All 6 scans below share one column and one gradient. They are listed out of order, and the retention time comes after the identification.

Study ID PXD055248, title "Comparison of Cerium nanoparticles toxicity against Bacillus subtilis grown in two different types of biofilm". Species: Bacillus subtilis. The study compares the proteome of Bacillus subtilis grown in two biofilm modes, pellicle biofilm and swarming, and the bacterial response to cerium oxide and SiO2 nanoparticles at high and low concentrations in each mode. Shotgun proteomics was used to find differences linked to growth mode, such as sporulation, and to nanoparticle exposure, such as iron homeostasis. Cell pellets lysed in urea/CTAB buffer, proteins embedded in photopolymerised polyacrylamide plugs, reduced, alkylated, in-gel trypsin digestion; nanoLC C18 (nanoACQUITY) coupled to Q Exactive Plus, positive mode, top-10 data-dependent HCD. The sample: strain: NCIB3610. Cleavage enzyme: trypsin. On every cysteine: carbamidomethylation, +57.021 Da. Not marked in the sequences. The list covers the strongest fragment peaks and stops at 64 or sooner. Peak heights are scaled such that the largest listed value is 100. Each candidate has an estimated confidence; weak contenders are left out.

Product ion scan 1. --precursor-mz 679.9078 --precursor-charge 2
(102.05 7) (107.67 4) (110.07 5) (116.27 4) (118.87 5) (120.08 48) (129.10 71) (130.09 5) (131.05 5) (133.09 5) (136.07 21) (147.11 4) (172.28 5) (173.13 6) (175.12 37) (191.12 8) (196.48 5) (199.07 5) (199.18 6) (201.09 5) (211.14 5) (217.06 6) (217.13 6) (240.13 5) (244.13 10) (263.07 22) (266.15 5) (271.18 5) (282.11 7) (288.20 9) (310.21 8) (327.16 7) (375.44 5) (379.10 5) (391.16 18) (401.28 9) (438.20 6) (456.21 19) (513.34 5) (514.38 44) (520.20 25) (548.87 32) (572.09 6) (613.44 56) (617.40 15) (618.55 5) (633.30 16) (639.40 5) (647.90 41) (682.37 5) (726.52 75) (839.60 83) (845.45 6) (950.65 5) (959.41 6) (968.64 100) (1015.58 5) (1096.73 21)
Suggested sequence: M(+15.99)DKELLVLLLR (99%)
Interpreted peaks:
E immonium 102.05
y1 175.12
b2-CH4SO 199.07
internal DK 244.13
b2 263.07
y2-NH3 271.18
y2 288.20
b3 391.16
y3 401.28
b4-CH4SO 456.21
y4 514.38
b4 520.20
y9(2+) 548.87
y5 613.44
b5 633.30
parent-CH4SO(2+) 647.90
b6-CH4SO 682.37
y6 726.52
y7 839.60
b7 845.45
y8-H2O 950.65
y8 968.64
y9 1096.73
RT (min): 54.9

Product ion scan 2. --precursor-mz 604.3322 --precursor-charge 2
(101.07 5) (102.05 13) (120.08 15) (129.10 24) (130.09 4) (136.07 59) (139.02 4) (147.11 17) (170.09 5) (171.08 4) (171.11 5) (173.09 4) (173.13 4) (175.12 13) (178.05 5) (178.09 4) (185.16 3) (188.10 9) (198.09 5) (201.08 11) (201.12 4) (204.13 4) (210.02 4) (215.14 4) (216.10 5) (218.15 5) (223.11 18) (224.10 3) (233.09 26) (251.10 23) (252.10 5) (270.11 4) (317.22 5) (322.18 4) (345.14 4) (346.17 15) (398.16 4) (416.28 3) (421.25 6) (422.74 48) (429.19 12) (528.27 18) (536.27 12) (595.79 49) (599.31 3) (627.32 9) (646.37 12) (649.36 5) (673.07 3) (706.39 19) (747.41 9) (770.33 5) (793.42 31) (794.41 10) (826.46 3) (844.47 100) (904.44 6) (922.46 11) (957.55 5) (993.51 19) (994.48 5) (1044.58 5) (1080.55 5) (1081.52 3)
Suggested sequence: YSLPTTEVVAK (99%)
Interpreted peaks:
E immonium 102.05
y1-H2O 129.10
y1-NH3 130.09
Y immonium 136.07
y1 147.11
internal VA 171.11
y2-NH3 201.12
y2 218.15
a2 223.11
b2-H2O 233.09
b2 251.10
y3 317.22
b3-H2O 346.17
y4 416.28
y8(2+) 422.74
internal PTTE 429.19
internal PTTEV 528.27
y6 646.37
y7 747.41
y8-H2O 826.46
y8 844.47
y9 957.55
y10 1044.58
RT (min): 30.5

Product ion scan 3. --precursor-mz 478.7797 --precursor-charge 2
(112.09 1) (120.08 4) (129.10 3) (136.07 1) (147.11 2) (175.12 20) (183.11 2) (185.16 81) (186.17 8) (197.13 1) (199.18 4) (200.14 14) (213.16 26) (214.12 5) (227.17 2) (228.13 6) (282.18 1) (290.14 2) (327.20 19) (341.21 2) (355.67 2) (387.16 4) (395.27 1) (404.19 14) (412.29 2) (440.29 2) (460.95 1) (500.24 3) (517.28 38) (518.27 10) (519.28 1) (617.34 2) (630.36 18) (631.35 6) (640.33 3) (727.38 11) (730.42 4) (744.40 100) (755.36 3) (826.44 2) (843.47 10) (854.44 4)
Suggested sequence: LVNILNDR (99%)
Interpreted peaks:
R-NH3 immonium 112.09
y1 175.12
a2 185.16
a2 M+1 186.17
internal IL-CO 199.18
internal NI-CO 200.14
b2 213.16
internal VN 214.12
internal IL 227.17
internal NI 228.13
y2 290.14
b3 327.20
internal NIL 341.21
y3-NH3 387.16
y3 404.19
a4 412.29
b4 440.29
y4-NH3 500.24
y4 517.28
y5 630.36
y6-NH3 727.38
y6 744.40
y7-NH3 826.44
y7 843.47
RT (min): 31.3

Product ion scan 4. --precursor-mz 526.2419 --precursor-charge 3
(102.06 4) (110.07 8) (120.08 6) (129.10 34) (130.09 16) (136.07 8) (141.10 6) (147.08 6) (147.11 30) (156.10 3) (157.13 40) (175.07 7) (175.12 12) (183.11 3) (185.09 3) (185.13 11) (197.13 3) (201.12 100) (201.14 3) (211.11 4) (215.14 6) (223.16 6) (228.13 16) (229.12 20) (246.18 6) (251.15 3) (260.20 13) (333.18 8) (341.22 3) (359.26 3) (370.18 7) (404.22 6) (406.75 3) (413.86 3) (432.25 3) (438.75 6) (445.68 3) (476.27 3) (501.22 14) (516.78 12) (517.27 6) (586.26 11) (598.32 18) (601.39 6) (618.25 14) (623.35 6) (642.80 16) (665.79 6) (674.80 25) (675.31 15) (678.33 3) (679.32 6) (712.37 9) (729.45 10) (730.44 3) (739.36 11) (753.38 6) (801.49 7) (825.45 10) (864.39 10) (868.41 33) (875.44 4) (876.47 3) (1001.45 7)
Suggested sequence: DILSM(+15.99)HCSANVGEK (99%)
Interpreted peaks:
E immonium 102.06
H immonium 110.07
y1-H2O 129.10
y1-NH3 130.09
y1 147.11
a2 201.12
b2-H2O 211.11
b2 229.12
y3 333.18
y4 432.25
y9(2+) 501.22
y11-CH4SO(2+) 586.26
y11(2+) 618.25
y12-CH4SO(2+) 642.80
y12-H2O(2+) 665.79
y12(2+) 674.80
y8 864.39
y9 1001.45
RT (min): 18.3

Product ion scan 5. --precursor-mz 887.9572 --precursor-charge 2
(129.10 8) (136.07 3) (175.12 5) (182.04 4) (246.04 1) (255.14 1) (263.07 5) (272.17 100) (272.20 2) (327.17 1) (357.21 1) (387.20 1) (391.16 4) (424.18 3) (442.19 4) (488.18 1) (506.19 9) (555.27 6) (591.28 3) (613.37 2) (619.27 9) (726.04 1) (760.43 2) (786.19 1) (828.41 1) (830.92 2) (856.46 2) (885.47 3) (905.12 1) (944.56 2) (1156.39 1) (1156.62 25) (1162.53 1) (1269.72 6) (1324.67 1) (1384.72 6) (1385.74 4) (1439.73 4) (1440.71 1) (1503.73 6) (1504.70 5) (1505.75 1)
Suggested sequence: DM(+15.99)KDLPDALFIIDPR (99%)
Interpreted peaks:
y1 175.12
y2-NH3 255.14
b2 263.07
y2 272.17
b3-CH4SO 327.17
internal KDL 357.21
y3 387.20
b3 391.16
b4-CH4SO 442.19
b4-H2O 488.18
b4 506.19
b5-CH4SO 555.27
a5 591.28
y5 613.37
b5 619.27
y6 760.43
y8 944.56
y10 1156.62
b10 1162.53
y11 1269.72
y12 1384.72
b13-CH4SO 1439.73
b13 1503.73
RT (min): 57.2

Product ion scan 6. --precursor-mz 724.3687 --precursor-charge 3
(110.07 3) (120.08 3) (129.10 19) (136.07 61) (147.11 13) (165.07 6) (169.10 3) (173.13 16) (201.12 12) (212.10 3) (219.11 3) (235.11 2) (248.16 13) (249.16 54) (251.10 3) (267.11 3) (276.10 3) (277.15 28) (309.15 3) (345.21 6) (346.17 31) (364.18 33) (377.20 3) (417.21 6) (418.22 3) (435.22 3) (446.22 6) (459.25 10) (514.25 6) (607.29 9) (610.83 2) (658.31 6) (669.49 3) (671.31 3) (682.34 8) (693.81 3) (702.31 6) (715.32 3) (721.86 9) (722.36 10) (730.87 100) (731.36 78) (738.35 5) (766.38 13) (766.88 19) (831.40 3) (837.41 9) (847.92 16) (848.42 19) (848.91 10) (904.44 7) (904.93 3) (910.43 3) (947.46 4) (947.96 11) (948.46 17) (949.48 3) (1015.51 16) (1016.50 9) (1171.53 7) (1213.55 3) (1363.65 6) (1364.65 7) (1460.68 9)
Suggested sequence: LYSIYAPPNHPFGTVHETK (99%)
Interpreted peaks:
H immonium 110.07
F immonium 120.08
y1-H2O 129.10
Y immonium 136.07
y1 147.11
internal AP 169.10
internal SI-CO 173.13
internal SI 201.12
internal PN 212.10
internal YA 235.11
y2 248.16
a2 249.16
internal YS 251.10
internal HE 267.11
b2 277.15
internal PPN 309.15
b3-H2O 346.17
b3 364.18
y3 377.20
internal SIYA 435.22
b4-H2O 459.25
y4 514.25
y12(2+) 682.34
y13-H2O(2+) 721.86
y13-NH3(2+) 722.36
y13(2+) 730.87
y14(2+) 766.38
y14(2+) M+1 766.88
y15(2+) 847.92
y16(2+) 904.44
y17(2+) 947.96
y17(2+) M+1 948.46
y9 1015.51
y12 1363.65
y12 M+1 1364.65
RT (min): 33.2